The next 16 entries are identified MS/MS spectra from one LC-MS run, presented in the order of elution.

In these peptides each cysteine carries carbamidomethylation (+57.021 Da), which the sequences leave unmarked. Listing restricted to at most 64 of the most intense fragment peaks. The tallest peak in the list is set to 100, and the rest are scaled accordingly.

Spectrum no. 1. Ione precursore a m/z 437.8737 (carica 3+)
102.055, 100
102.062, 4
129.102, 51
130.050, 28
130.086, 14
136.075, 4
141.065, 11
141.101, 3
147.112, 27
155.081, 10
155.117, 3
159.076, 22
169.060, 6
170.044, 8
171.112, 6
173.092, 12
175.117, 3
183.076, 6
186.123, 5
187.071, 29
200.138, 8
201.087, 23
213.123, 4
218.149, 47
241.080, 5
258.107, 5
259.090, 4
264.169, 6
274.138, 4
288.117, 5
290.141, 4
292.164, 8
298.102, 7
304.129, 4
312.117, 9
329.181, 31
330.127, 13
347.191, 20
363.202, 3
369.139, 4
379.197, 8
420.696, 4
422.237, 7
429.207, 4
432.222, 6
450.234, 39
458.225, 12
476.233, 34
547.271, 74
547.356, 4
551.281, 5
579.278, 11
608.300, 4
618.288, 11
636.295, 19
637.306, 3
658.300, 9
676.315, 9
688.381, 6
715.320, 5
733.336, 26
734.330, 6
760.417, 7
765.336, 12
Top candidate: KYSAEGEAEEAK 99%
Bonds covered: 10 of 11
Assignments:
immonium E: 102.06
y1-H2O: 129.10
y1-NH3: 130.09
immonium Y: 136.08
internal-SA-H2O: 141.07
y1: 147.11
internal-SA: 159.08
internal-EG-H2O: 169.06
internal-AE-CO: 173.09
internal-AE-H2O: 183.08
internal-EG: 187.07
y2-H2O: 200.14
internal-AE: 201.09
y2: 218.15
internal-EE-H2O: 241.08
internal-AEG: 258.11
internal-EE: 259.09
a2: 264.17
y5^2+: 274.14
internal-SAE: 288.12
b5^2+: 290.14
b2: 292.16
internal-EAE-H2O: 312.12
y3-H2O: 329.18
internal-EAE: 330.13
y3: 347.19
b3: 379.20
a4: 422.24
b4-H2O: 432.22
b4: 450.23
y4-H2O: 458.23
y4: 476.23
y5: 547.27
a5: 551.28
b5: 579.28
a6: 608.30
b6-H2O: 618.29
b6: 636.30
y6-H2O: 658.30
y6: 676.32
y7-H2O: 715.32
y7: 733.34
b7: 765.34

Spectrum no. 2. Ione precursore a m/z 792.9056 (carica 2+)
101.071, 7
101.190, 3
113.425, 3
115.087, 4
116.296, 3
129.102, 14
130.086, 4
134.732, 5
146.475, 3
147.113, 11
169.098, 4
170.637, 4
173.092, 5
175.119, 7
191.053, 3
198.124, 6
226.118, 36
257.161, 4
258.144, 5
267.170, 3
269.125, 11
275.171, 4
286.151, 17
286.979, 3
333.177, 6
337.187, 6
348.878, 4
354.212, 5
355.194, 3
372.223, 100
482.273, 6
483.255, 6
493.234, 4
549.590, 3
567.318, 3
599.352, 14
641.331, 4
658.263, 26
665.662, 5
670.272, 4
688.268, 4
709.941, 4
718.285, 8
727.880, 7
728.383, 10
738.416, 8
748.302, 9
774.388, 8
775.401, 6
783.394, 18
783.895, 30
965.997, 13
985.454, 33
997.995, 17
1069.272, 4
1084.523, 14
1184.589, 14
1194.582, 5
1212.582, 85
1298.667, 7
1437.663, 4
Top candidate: ERPLAESSDVQPQK as its M+1 isotope 99%
Bonds covered: 9 of 13
Assignments:
immonium Q: 101.07
y1-H2O: 129.10
y1-NH3: 130.09
y1: 147.11
internal-QP-CO: 198.12
internal-QP: 226.12
y2-H2O: 257.16
y2-NH3: 258.14
b2-NH3: 269.13
y2: 275.17
b2: 286.15
y3-H2O: 354.21
y3-NH3: 355.19
y3: 372.22
y4-H2O: 482.27
y4-NH3: 483.26
b9^2+: 493.23
b5: 567.32
y5: 599.35
y13^2+: 727.88
y13^2+ iso1: 728.38
b7: 783.39
precursor-NH3^2+: 783.90
b9: 985.45
b10: 1084.52
y11-NH3: 1184.59
b11-H2O: 1194.58
b11: 1212.58
y12: 1298.67

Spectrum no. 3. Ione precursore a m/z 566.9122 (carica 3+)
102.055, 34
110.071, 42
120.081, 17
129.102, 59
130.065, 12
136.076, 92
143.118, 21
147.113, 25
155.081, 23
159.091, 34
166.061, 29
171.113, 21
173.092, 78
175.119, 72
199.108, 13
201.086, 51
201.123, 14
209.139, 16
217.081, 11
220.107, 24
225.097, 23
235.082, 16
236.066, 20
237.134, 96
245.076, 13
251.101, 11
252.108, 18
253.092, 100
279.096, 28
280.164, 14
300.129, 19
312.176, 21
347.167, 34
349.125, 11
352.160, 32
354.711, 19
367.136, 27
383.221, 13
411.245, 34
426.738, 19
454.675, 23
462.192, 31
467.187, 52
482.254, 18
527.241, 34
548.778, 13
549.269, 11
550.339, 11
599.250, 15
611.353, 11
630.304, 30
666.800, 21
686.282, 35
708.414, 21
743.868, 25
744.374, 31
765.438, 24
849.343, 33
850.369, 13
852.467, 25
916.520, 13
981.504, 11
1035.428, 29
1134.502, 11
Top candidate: DHNPTVWYSHN(+0.98)GDR 99%
Bonds covered: 10 of 13
Assignments:
immonium H: 110.07
immonium Y: 136.08
immonium W: 159.09
y1: 175.12
a2: 225.10
b2-H2O: 235.08
b2: 253.09
y5^2+: 300.13
y3: 347.17
b3-H2O: 349.13
b3: 367.14
y4: 462.19
y5: 599.25
y11^2+: 666.80
y6: 686.28
y7: 849.34
y8: 1035.43
y9: 1134.50

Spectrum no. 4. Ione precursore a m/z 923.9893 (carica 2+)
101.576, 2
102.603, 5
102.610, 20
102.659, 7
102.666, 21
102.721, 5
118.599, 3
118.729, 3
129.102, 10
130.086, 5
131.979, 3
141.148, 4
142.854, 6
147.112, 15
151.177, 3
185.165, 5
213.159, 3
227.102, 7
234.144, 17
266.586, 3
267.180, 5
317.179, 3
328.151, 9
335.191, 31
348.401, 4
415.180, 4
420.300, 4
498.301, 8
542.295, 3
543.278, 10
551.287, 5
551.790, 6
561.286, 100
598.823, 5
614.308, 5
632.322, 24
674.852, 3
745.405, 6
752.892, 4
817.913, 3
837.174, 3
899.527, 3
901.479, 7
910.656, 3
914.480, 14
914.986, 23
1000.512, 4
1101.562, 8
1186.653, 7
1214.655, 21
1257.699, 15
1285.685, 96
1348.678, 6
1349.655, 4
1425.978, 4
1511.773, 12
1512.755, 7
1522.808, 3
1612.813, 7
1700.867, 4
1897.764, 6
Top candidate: LVERPQNYTLAPETSK as its M+1 isotope 99%
Bonds covered: 10 of 15
Assignments:
y1-H2O: 129.10
y1-NH3: 130.09
y1: 147.11
a2: 185.17
b2: 213.16
internal-PE: 227.10
y2: 234.14
y3-H2O: 317.18
internal-PET: 328.15
y3: 335.19
internal-PETS: 415.18
b4: 498.30
y5-H2O: 543.28
b9^2+: 551.29
b9^2+ iso1: 551.79
y5: 561.29
b10-H2O^2+: 598.82
y6-H2O: 614.31
y6: 632.32
y7: 745.41
y13^2+: 752.89
precursor-H2O^2+: 914.48
precursor-H2O^2+ iso1: 914.99
b8: 1000.51
b9: 1101.56
a10: 1186.65
b10: 1214.66
b11: 1285.69
y12: 1348.68
b13: 1511.77
b14: 1612.81

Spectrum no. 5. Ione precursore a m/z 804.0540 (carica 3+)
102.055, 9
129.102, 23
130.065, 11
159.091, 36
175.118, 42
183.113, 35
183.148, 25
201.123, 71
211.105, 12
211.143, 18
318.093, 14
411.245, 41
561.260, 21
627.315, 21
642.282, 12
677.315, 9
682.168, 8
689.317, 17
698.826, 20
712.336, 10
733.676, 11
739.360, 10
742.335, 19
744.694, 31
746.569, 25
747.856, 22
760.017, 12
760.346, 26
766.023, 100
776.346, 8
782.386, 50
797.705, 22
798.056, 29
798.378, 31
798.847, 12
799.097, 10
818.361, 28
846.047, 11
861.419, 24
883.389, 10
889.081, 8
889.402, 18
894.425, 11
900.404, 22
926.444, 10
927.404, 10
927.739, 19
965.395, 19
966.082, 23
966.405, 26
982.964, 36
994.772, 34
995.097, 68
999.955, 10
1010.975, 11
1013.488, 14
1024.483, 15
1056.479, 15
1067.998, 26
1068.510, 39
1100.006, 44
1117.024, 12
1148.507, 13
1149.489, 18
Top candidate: LPSM(+15.99)NEARPPTADLGTDTDHVR as its M+1 isotope 99%
Bonds covered: 12 of 21
Assignments:
immonium E: 102.06
y1: 175.12
a2: 183.15
b2: 211.14
y3: 411.25
y5: 627.32
y12-NH3^2+: 642.28
b13^2+: 698.83
y14-NH3^2+: 739.36
y6: 742.34
y14^2+: 747.86
y21^3+: 766.02
precursor-CH4SO^3+: 782.39
precursor-H2O^3+: 797.71
precursor-NH3^3+: 798.06
y16^2+: 861.42
y8-NH3: 883.39
y8: 900.40
y18^2+: 982.96
b19^2+: 999.96
y9: 1013.49
y19-CH4SO^2+: 1024.48
y19^2+: 1056.48
y20-CH4SO^2+: 1068.00
y20^2+: 1100.01
y21^2+: 1148.51

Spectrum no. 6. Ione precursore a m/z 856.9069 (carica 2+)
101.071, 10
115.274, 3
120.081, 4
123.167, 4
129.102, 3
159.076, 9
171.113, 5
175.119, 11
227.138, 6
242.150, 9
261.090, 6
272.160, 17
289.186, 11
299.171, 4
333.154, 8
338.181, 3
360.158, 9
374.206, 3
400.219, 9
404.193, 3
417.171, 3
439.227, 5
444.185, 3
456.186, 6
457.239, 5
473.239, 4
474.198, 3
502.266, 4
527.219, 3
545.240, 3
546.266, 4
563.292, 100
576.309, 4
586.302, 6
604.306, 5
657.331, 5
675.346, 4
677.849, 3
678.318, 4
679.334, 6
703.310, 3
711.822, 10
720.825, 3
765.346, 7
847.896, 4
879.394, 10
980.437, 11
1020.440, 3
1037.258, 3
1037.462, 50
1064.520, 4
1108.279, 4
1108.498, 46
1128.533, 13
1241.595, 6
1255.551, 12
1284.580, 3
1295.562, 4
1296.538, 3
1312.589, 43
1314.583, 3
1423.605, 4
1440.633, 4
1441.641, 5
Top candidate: TGLQGFAGTNSDPQYR as its M+1 isotope 99%
Bonds covered: 13 of 15
Assignments:
immonium Q: 101.07
immonium F: 120.08
b2: 159.08
internal-GL: 171.11
y1: 175.12
internal-LQ: 242.15
b3: 272.16
internal-GLQ: 299.17
internal-QGF: 333.15
y2: 338.18
b4: 400.22
internal-QGFA: 404.19
b5-H2O: 439.23
b5: 457.24
y4-NH3: 546.27
y4: 563.29
a6: 576.31
b6-H2O: 586.30
b6: 604.31
b7-H2O: 657.33
b7: 675.35
y5: 678.32
y13-H2O^2+: 711.82
y13^2+: 720.83
y6: 765.35
precursor-NH3^2+: 847.90
y7: 879.39
y8: 980.44
y9-NH3: 1020.44
y9: 1037.46
y10: 1108.50
y12-NH3: 1295.56
y12: 1312.59
y13-NH3: 1423.61
y13: 1440.63
y13 iso1: 1441.64

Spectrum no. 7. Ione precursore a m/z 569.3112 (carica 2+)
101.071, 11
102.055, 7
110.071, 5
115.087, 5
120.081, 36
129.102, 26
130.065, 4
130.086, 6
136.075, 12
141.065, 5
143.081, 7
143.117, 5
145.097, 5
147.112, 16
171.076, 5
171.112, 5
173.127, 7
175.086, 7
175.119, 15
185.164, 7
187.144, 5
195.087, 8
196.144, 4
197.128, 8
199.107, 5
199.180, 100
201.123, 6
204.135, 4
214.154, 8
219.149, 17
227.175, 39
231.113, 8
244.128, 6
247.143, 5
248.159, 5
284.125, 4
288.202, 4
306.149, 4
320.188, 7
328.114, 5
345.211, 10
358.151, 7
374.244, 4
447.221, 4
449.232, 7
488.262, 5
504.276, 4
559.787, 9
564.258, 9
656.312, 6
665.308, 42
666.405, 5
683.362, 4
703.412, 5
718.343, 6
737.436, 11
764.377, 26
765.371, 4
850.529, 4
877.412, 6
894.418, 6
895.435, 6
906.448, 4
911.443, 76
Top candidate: LIFVTN(+0.98)NSTK 95%
Bonds covered: 7 of 9
Assignments:
immonium F: 120.08
y1-H2O: 129.10
y1-NH3: 130.09
y1: 147.11
internal-VT-CO: 173.13
a2: 199.18
internal-VT: 201.12
internal-FV-CO: 219.15
b2: 227.18
internal-FV: 247.14
y2: 248.16
b3: 374.24
y8-H2O^2+: 447.22
y4: 449.23
y5: 564.26
y6: 665.31
y7: 764.38
y8-NH3: 894.42
y8: 911.44

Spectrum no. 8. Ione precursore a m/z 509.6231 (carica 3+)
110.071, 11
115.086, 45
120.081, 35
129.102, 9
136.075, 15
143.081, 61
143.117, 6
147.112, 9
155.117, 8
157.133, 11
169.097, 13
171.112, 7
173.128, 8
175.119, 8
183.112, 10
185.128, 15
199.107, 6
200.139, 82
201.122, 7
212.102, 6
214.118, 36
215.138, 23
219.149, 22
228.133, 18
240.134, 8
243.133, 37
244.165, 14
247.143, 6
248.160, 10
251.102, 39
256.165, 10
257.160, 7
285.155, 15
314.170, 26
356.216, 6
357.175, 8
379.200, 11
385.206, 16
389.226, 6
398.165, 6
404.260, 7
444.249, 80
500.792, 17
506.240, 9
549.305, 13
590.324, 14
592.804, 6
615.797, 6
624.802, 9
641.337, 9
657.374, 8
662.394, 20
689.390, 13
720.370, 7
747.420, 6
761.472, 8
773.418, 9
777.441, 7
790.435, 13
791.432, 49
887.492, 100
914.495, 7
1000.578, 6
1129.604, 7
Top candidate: AAAAIEIPTVADTKR 99%
Bonds covered: 10 of 14
Assignments:
a2: 115.09
b2: 143.08
y1: 175.12
b3: 214.12
internal-AAI: 256.17
a4: 257.16
b4: 285.16
internal-AIE: 314.17
internal-IEI: 356.22
internal-AAIE: 385.21
y3: 404.26
y8^2+: 444.25
y9^2+: 500.79
y5: 590.32
y12^2+: 657.37
y6: 689.39
y7-NH3: 773.42
y7: 790.44
y8: 887.49
y9: 1000.58

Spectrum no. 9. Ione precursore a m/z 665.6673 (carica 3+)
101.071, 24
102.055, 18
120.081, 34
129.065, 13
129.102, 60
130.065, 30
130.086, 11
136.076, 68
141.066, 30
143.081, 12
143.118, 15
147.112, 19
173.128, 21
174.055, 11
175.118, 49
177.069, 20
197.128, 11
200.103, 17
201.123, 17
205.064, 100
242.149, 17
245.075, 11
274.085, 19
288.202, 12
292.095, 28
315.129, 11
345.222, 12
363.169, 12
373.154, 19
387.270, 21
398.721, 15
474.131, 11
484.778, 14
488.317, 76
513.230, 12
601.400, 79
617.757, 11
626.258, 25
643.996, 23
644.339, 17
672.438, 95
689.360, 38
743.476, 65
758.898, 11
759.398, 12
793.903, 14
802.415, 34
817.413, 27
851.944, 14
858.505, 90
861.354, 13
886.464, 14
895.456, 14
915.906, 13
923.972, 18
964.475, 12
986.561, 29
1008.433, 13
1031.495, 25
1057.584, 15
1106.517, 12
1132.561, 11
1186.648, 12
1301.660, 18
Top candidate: M(+15.99)GSVSSKDEAQDAALTVLR as its M+1 isotope 99%
Bonds covered: 16 of 18
Assignments:
immonium Q: 101.07
immonium E: 102.06
b2-CH4SO: 141.07
internal-AA: 143.08
internal-TV-CO: 173.13
y1: 175.12
a2: 177.07
internal-AQ: 200.10
internal-TV: 201.12
b2: 205.06
internal-DE: 245.08
b3-H2O: 274.09
y2: 288.20
b3: 292.10
internal-AQD: 315.13
b4-H2O: 373.15
y3: 387.27
y9-H2O^2+: 484.78
y4: 488.32
y5: 601.40
b12^2+: 626.26
precursor-CH4SO^3+: 644.00
y6: 672.44
y7: 743.48
y14^2+: 758.90
y14^2+ iso1: 759.40
y15-NH3^2+: 793.90
y15^2+: 802.42
y16^2+: 851.94
y8: 858.51
y17-H2O^2+: 886.46
y17^2+: 895.46
y18^2+: 923.97
y9: 986.56
b10: 1008.43
y11: 1186.65
y12: 1301.66

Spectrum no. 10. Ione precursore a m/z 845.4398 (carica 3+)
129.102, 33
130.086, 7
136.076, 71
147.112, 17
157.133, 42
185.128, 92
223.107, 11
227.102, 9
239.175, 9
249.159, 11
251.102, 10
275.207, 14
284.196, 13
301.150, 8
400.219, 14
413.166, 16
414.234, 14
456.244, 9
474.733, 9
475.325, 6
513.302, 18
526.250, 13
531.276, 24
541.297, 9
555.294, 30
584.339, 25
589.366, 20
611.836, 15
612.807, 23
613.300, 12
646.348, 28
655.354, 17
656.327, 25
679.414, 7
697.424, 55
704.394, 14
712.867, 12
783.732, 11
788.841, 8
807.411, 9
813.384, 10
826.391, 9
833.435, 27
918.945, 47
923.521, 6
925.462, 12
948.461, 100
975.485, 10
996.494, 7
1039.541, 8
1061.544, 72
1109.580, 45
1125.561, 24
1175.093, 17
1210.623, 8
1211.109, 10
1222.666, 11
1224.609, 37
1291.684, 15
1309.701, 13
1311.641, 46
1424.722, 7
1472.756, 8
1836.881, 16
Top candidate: IAVGDKIPEGELSYIDEDNSLKK as its M+1 isotope 99%
Bonds covered: 18 of 22
Assignments:
y1-H2O: 129.10
y1-NH3: 130.09
immonium Y: 136.08
y1: 147.11
a2: 157.13
b2: 185.13
internal-SY-CO: 223.11
internal-PE: 227.10
internal-SY: 251.10
y2: 275.21
b3: 284.20
internal-GDK: 301.15
internal-VGDK: 400.22
internal-PEGE: 413.17
internal-GDKI: 414.23
b5: 456.24
y8^2+: 474.73
y4: 475.33
internal-PEGEL: 526.25
y9^2+: 531.28
b11^2+: 555.29
b6: 584.34
y5: 589.37
b12^2+: 611.84
y10^2+: 612.81
b13-H2O^2+: 646.35
b13^2+: 655.35
y11^2+: 656.33
b7-H2O: 679.41
b7: 697.42
y6: 704.39
y12^2+: 712.87
y21^3+: 783.73
y22^3+: 807.41
y7: 833.44
y16^2+: 918.95
b9: 923.52
y8: 948.46
y17^2+: 975.49
y18^2+: 1039.54
y9: 1061.54
b11: 1109.58
y20^2+: 1125.56
y21^2+: 1175.09
b12: 1222.67
y10: 1224.61
b13-H2O: 1291.68
b13: 1309.70
y11: 1311.64
y12: 1424.72
b14: 1472.76
y16: 1836.88

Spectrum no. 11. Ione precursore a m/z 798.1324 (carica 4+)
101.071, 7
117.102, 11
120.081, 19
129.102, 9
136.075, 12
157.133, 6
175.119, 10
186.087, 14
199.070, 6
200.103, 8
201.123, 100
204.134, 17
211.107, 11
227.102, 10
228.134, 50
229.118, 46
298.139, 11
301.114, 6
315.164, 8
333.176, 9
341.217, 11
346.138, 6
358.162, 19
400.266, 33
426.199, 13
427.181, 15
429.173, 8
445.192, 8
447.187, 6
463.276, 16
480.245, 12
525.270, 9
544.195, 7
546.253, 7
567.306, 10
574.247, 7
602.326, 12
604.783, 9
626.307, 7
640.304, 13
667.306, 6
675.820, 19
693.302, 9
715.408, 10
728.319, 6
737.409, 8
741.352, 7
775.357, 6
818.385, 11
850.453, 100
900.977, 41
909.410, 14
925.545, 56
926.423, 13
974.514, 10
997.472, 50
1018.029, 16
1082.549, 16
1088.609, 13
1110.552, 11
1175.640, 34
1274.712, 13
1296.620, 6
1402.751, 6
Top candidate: VQLADKYM(+15.99)NEAALGDANADAIAQGNFFEGK as its M+2 isotope 90%
Bonds covered: 13 of 29
Assignments:
immonium Q: 101.07
immonium F: 120.08
y1-H2O: 129.10
immonium Y: 136.08
y2: 204.13
b2-NH3: 211.11
b2: 228.13
internal-DAN: 301.11
y3-H2O: 315.16
y3: 333.18
b3: 341.22
y4: 480.25
b10^2+: 604.78
b11^2+: 640.30
b12-NH3^2+: 667.31
b12^2+: 675.82
y6: 741.35
b15^2+: 818.39
y8-NH3: 909.41
y9: 997.47
y10: 1110.55
y12: 1296.62

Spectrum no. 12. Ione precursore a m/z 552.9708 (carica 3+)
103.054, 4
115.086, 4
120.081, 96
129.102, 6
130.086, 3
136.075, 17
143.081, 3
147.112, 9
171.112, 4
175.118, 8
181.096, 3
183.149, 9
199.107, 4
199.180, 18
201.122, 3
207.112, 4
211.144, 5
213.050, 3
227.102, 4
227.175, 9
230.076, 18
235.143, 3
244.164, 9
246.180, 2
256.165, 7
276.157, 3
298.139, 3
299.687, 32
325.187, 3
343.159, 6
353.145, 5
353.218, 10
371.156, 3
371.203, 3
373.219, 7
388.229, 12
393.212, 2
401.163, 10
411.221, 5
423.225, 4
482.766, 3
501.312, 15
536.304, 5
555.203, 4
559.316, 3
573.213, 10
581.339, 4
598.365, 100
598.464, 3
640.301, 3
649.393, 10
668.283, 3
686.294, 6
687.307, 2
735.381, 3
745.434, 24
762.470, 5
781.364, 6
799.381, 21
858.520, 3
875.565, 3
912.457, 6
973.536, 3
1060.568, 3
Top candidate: LLN(+0.98)GPTSDIFPINVR 90%
Bonds covered: 9 of 14
Assignments:
immonium F: 120.08
internal-PT-CO: 171.11
y1: 175.12
internal-PT-H2O: 181.10
internal-PI-CO: 183.15
internal-PT: 199.11
a2: 199.18
internal-PI: 211.14
b2: 227.18
y5^2+: 299.69
internal-PIN: 325.19
internal-GPTS: 343.16
internal-N(+0.98)GPT: 371.16
y3-NH3: 371.20
y6^2+: 373.22
y3: 388.23
internal-PTSD: 401.16
y4: 501.31
y5-NH3: 581.34
y5: 598.37
y6: 745.43
b8-H2O: 781.36
b8: 799.38
y7: 858.52
b9: 912.46
y8: 973.54
y9: 1060.57

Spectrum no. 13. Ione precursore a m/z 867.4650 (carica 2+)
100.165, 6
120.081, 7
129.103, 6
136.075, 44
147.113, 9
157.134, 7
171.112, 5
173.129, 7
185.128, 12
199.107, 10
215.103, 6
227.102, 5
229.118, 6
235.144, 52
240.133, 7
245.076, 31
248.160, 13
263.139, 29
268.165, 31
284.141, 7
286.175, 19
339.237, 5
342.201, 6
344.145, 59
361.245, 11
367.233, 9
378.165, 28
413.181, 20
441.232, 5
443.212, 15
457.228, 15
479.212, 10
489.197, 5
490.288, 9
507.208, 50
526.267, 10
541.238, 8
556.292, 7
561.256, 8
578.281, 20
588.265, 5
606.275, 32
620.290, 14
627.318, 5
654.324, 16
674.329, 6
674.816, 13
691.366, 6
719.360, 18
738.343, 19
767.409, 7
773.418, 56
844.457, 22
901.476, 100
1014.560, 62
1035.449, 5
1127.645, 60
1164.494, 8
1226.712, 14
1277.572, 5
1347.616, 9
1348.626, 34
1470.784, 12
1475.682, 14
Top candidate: YVDEVIIGAPWEITK as its M+1 isotope 99%
Bonds covered: 12 of 14
Assignments:
y1-H2O: 129.10
immonium Y: 136.08
y1: 147.11
internal-IG: 171.11
internal-VD: 215.10
internal-EV: 229.12
a2: 235.14
internal-DE: 245.08
y2: 248.16
b2: 263.14
internal-PW: 284.14
internal-EVI: 342.20
internal-VDE: 344.15
y3: 361.25
b3: 378.17
internal-PWE: 413.18
internal-VDEV: 443.21
internal-DEVI: 457.23
a4: 479.21
b4-H2O: 489.20
y4: 490.29
b4: 507.21
internal-PWEI: 526.27
a5: 578.28
b5-H2O: 588.27
b5: 606.28
a6: 691.37
b6: 719.36
y6: 773.42
y7: 844.46
y8: 901.48
y9: 1014.56
y10: 1127.65
y11: 1226.71
y13: 1470.78

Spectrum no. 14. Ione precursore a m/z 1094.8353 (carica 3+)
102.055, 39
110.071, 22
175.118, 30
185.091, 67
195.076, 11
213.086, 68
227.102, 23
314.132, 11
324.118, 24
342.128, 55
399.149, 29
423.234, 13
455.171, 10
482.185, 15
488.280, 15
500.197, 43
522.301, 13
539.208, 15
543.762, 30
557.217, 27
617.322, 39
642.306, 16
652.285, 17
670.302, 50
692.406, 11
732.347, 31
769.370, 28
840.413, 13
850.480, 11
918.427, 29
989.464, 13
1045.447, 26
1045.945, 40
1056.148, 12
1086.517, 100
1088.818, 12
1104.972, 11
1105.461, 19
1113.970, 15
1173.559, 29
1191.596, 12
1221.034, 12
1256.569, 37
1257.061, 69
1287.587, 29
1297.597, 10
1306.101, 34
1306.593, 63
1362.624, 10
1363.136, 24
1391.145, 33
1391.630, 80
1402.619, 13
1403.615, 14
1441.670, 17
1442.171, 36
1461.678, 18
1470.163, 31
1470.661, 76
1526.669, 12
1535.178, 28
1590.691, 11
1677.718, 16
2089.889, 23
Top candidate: DPEGTGLVATLHPWESGMDNSPAWDEALER as its M+2 isotope 99%
Bonds covered: 22 of 29
Assignments:
immonium E: 102.06
immonium H: 110.07
y1: 175.12
a2: 185.09
b2-H2O: 195.08
b2: 213.09
internal-PE: 227.10
a3: 314.13
b3-H2O: 324.12
b3: 342.13
b4: 399.15
internal-ATLH: 423.23
b5-H2O: 482.19
y4: 488.28
b5: 500.20
b6-H2O: 539.21
y9^2+: 543.76
b6: 557.22
y5: 617.32
a7: 642.31
b7-H2O: 652.29
b7: 670.30
y6: 732.35
b8: 769.37
b9: 840.41
y7: 918.43
y8: 989.46
y18^2+: 1045.45
y18^2+ iso1: 1045.95
y9: 1086.52
y19-H2O^2+: 1104.97
y19-NH3^2+: 1105.46
y19^2+: 1113.97
y10: 1173.56
b12: 1191.60
y21^2+: 1221.03
y22^2+: 1256.57
y22^2+ iso1: 1257.06
y11: 1287.59
y23^2+: 1306.10
y23^2+ iso1: 1306.59
y24^2+: 1362.62
y24^2+ iso1: 1363.14
y25^2+: 1391.15
y12: 1402.62
y12 iso1: 1403.62
y26^2+: 1441.67
y26^2+ iso1: 1442.17
y27-NH3^2+: 1461.68
y14: 1590.69
y15: 1677.72
y18: 2089.89

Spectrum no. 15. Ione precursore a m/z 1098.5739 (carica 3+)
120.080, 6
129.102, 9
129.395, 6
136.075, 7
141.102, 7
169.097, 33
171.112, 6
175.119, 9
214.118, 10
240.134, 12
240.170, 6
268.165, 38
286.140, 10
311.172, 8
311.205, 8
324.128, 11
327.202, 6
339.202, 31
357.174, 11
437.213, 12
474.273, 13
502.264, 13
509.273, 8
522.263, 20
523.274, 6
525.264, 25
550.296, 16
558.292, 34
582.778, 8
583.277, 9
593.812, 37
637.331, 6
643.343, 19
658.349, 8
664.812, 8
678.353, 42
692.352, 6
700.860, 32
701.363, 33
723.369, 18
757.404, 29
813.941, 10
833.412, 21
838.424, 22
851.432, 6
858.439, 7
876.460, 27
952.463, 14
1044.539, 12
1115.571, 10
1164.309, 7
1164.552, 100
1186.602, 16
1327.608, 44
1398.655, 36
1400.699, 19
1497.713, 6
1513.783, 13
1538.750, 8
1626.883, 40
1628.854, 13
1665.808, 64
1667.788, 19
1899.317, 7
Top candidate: DAHILQPTPAAAVDLLPAVAYPDNPSTSFATK as its M+2 isotope 99%
Bonds covered: 18 of 31
Assignments:
immonium F: 120.08
y1-H2O: 129.10
immonium Y: 136.08
internal-PA-CO: 141.10
internal-PA: 169.10
internal-AV: 171.11
internal-AAA: 214.12
internal-PAA: 240.13
internal-PAV: 268.17
internal-AVD: 286.14
internal-PAAA: 311.17
b3: 324.13
internal-LQP: 339.20
internal-AAVD: 357.17
b4: 437.21
internal-PAVAY: 502.26
internal-PAAAVD: 525.26
b5: 550.30
b11^2+: 558.29
y11^2+: 582.78
y11^2+ iso1: 583.28
b12^2+: 593.81
b13^2+: 643.34
b6: 678.35
b14-NH3^2+: 692.35
b14^2+: 700.86
b14^2+ iso1: 701.36
y7-H2O: 723.37
b15^2+: 757.40
b16^2+: 813.94
y16^2+: 833.41
y8: 838.42
b8-H2O: 858.44
b8: 876.46
y9: 952.46
b10: 1044.54
b11: 1115.57
y11: 1164.55
b12: 1186.60
y12: 1327.61
y13: 1398.66
b14: 1400.70
y14: 1497.71
b15: 1513.78
b16: 1626.88
y16: 1665.81

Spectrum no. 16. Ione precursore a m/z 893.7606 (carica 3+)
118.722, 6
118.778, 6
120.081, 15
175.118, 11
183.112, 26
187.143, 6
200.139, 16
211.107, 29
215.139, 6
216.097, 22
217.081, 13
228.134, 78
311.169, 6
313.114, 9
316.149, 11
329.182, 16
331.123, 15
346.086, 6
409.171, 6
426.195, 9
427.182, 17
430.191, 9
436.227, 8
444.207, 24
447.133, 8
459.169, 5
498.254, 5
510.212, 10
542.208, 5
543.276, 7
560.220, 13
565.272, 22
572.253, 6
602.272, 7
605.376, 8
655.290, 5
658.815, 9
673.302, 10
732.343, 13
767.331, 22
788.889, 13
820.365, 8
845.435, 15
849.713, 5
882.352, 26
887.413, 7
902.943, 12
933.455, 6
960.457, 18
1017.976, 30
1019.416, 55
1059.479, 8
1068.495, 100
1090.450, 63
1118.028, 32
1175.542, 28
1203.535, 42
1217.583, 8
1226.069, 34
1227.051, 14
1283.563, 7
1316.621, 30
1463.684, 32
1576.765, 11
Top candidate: LNTDVTDDDLLFLLAHDSDEFNR as its M+1 isotope 99%
Bonds covered: 19 of 22
Assignments:
immonium F: 120.08
y1: 175.12
a2: 200.14
b2-NH3: 211.11
internal-NT: 216.10
internal-TD: 217.08
b2: 228.13
b3-H2O: 311.17
internal-NTD-H2O: 313.11
internal-TDV: 316.15
b3: 329.18
internal-NTD: 331.12
internal-DDD: 346.09
b4-H2O: 426.20
b4-NH3: 427.18
internal-NTDV: 430.19
y3: 436.23
b4: 444.21
internal-TDDD: 447.13
internal-DDDL: 459.17
y8^2+: 510.21
b5: 543.28
y4: 565.27
y10^2+: 602.27
y11^2+: 658.82
y12^2+: 732.34
y6: 767.33
y13^2+: 788.89
y14^2+: 845.44
y7: 882.35
precursor-H2O^3+: 887.41
y15^2+: 902.94
y16^2+: 960.46
y17^2+: 1017.98
y8: 1019.42
y18-H2O^2+: 1059.48
y18^2+: 1068.50
y9: 1090.45
y19^2+: 1118.03
y20^2+: 1175.54
y10: 1203.54
y21^2+: 1226.07
y11: 1316.62
y12: 1463.68
y13: 1576.77

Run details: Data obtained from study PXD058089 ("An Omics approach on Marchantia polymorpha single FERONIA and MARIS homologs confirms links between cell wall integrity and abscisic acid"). Sample: Marchantia polymorpha. Conditions of this sample: run type: fraction series; material: thallus with rhizoids; pooled conditions: Tak-1, Tak-2, Mpfer-1, Mpmri-1; extract: strong cation exchange fractionation; fraction: SCX fraction 7. Peptides were generated by digestion with trypsin. Acquired on Q Exactive Plus with HCD.